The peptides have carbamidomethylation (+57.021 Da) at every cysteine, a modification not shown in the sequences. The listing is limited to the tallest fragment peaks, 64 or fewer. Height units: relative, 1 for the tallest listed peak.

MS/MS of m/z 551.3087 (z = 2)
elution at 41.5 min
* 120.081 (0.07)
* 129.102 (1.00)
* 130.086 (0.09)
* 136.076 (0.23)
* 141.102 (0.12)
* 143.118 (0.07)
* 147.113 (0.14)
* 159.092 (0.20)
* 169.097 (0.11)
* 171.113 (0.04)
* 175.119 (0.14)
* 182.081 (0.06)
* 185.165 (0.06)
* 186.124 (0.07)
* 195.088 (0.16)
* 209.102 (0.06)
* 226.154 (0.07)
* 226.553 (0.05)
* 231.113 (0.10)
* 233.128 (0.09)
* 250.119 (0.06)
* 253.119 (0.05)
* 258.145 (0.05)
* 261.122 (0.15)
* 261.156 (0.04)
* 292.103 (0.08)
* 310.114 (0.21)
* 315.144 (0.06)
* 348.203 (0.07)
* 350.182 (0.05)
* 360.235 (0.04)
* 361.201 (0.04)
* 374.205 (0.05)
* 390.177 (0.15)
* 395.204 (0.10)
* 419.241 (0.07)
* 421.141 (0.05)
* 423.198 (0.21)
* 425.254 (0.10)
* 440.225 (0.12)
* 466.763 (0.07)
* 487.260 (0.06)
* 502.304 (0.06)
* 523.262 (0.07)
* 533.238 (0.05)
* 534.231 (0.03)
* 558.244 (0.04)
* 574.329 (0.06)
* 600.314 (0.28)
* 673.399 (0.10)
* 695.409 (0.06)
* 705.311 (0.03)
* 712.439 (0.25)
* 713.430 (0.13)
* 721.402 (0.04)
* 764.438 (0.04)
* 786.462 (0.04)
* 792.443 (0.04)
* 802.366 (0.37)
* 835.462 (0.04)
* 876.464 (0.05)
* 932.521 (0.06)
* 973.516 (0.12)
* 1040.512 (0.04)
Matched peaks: 182.081: y1; 253.119: y2; 390.177: y3; 600.314: y5; 876.464: y7; 973.516: y8; 487.260: y8++; 226.154: b2; 502.304: b4; 712.439: b6; 425.254: b7++; 695.409: b6-NH3; 348.203: int(PLH); 374.205: int(PYI); 419.241: int(PLHA); 721.402: int(PYIPLH); 136.076: imm(Y)
Match: KPYIPLHAY
ID confidence: secure
PTMs: none | Chemical formula: C55H80N12O12 | Mass error: +0.9 ppm | Matched intensity: 26% | Protein: Methyltransferase (Ferpe_1738, H9UE48) | Position in protein: 143-151 | Neutral mass: 1100.603 Da | Residues the ladder does not order: Y3-I4, P5-L6

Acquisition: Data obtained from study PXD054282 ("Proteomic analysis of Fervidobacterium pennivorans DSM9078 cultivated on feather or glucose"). Sample from Fervidobacterium pennivorans DSM 9078. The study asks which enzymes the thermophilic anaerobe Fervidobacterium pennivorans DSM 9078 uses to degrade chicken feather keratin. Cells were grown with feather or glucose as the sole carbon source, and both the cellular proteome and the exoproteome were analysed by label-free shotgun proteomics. Recorded for this sample: strain: DSM 9078; genome: CP003260. The digestion used trypsin. Recorded on Orbitrap Exploris 480.